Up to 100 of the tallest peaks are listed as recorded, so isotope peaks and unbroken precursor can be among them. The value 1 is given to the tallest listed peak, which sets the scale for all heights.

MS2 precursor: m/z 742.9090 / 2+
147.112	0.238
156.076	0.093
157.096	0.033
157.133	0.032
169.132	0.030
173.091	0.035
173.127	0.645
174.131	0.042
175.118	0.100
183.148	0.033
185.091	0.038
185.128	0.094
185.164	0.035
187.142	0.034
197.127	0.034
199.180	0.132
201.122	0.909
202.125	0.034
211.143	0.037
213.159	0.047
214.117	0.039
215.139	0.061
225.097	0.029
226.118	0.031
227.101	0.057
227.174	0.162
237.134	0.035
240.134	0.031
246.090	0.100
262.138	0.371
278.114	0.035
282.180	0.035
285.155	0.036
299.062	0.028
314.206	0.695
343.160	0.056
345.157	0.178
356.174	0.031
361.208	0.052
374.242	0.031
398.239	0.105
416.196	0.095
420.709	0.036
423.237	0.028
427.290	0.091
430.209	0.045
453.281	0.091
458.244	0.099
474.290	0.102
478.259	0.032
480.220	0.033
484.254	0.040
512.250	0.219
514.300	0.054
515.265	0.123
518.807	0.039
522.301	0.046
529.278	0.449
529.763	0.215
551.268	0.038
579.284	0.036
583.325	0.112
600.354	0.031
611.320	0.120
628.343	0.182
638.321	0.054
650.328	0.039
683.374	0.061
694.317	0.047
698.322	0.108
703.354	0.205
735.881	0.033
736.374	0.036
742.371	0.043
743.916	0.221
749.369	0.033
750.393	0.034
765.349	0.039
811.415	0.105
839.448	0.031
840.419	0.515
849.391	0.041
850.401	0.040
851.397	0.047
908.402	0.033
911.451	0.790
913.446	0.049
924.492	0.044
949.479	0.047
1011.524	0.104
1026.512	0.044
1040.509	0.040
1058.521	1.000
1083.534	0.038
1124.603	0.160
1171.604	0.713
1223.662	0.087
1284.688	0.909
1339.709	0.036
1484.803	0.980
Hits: {"TVILFAHNDLVDK": "99%"}
Modifications: none
Monoisotopic mass: 1483.8035 Da
Precursor error: -0.0 ppm
Intensity explained: 68%
Bond coverage: 10 of 12
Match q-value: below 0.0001
Protein: DNA replication licensing factor MCM4 (MCM4, P33991)
Species: Homo sapiens
Precursor neutral mass: 1483.803 Da
Peptide ends: one end was not made by the enzyme
Assigned peaks:
* 147.112 = y1
* 262.138 = y2
* 361.208 = y3
* 474.290 = y4
* 703.354 = y6
* 840.419 = y7
* 420.709 = y7++
* 911.451 = y8
* 1058.521 = y9
* 529.763 = y9++
* 1171.604 = y10
* 1284.688 = y11
* 201.122 = b2
* 314.206 = b3
* 427.290 = b4
* 1011.524 = b9
* 1124.603 = b10
* 1223.662 = b11
* 1040.509 = y9-H2O
* 683.374 = y12-H2O++
* 173.127 = a2
* 1484.803 = precursor
* 185.164 = internal VI-CO
* 199.180 = internal IL-CO
* 213.159 = internal VI
* 227.174 = internal IL
* 343.160 = internal NDL
* 374.242 = internal ILF
* 480.220 = internal HNDL
* 174.131 = a2 13C
* 202.125 = b2 13C

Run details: The sample derives from Homo sapiens. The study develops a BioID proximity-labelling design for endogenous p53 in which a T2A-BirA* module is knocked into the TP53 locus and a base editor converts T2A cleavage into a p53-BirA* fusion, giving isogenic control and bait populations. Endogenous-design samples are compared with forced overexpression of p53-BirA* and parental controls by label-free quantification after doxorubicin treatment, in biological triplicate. Experimental condition: strain: HCT116; material: cells; treatment: doxorubicin and biotin; dose: doxorubicin 1 µM; biotin 50 µM; time: 24 h; medium: McCoy's 5A with dialyzed FBS; extract: streptavidin enrichment of biotinylated proteins. Protein digestion was performed with trypsin. The peptides were measured on Q Exactive. The software merged each recognised isotope cluster into one peak at charge 1.